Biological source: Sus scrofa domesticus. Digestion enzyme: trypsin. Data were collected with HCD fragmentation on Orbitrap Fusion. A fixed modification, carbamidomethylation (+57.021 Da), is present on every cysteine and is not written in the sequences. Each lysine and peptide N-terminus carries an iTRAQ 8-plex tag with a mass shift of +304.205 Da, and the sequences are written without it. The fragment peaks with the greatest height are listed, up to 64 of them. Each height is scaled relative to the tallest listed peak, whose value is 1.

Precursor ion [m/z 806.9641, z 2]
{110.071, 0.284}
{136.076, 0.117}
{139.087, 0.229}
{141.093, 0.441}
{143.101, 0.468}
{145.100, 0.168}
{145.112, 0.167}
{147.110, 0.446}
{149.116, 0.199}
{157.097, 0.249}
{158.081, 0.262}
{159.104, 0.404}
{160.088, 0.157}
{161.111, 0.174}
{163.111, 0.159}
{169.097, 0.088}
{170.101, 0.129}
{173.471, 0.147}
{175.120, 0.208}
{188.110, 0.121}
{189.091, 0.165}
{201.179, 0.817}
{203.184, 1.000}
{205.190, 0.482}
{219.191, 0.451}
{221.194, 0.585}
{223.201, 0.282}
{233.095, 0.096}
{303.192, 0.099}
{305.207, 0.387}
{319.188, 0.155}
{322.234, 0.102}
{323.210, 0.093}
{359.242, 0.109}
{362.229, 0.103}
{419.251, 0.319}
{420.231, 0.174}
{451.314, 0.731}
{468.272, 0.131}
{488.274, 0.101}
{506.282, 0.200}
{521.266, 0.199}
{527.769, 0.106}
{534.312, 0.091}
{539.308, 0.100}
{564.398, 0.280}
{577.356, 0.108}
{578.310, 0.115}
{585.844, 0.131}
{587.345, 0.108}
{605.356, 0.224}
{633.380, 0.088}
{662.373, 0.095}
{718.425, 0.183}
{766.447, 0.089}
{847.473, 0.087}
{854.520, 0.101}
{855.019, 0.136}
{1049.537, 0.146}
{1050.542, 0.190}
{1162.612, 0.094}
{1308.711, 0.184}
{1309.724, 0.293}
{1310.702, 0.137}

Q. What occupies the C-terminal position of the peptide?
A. It is lysine (K).

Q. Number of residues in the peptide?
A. Its length is 9 residues.

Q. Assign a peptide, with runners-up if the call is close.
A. NSVIESDLK
Assignment confidence: 99%

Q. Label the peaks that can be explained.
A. 305.21 is cleaved tag; 419.25 is b1; 451.31 is y1; 488.27 is b2-H2O; 506.28 is b2; 564.40 is y2; 577.36 is a3; 587.35 is b3-H2O; 605.36 is b3; 718.43 is b4; 766.45 is y4; 847.47 is b5; 1049.54 is b7; 1050.54 is b7 13C; 1162.61 is b8